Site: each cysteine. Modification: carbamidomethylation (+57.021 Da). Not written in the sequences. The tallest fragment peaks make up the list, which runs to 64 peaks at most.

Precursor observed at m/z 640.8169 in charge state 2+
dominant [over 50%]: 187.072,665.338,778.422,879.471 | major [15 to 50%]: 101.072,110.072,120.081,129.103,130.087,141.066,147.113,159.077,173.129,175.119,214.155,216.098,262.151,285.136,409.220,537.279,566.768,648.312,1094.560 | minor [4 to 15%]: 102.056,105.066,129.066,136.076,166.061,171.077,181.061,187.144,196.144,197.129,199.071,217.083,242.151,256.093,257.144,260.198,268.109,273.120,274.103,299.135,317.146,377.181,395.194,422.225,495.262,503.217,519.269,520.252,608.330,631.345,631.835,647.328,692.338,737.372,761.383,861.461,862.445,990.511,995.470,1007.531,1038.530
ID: GESQTLQQFSR (99%)
Modifications: none; Molecular formula: C53H85N17O20; Theoretical neutral mass: 1279.6157 Da; Precursor mass error: +2.8 ppm; Explained intensity: 65%; Backbone bonds with an ion: 9 of 10; From protein: Spectrin alpha chain, non-erythrocytic 1 (SPTAN1, Q13813); Species: Homo sapiens; Order not fixed by the main ion series: G1-E2
Fragment annotation: 175.12 [y1]; 262.15 [y2]; 409.22 [y3]; 537.28 [y4]; 665.34 [y5]; 778.42 [y6]; 879.47 [y7]; 1007.53 [y8]; 1094.56 [y9]; 187.07 [b2]; 274.10 [b3]; 519.27 [y4-H2O]; 520.25 [y4-NH3]; 647.33 [y5-H2O]; 648.31 [y5-NH3]; 861.46 [y7-H2O]; 862.45 [y7-NH3]; 990.51 [y8-NH3]; 495.26 [y8-H2O(2+)]; 256.09 [b3-H2O]; 159.08 [a2]; 199.07 [int. ES-H2O]; 214.16 [int. LQ-CO]; 216.10 [int. SQ]; 217.08 [int. ES]; 242.15 [int. LQ]; 299.14 [int. SQT-H2O]; 317.15 [int. SQT]; 101.07 [imm Q]; 102.06 [imm E]; 120.08 [imm F]

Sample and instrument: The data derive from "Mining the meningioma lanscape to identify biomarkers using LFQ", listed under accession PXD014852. The biological source of the sample is Homo sapiens. The peptides result from digestion with trypsin. Instrument: Q Exactive, HCD.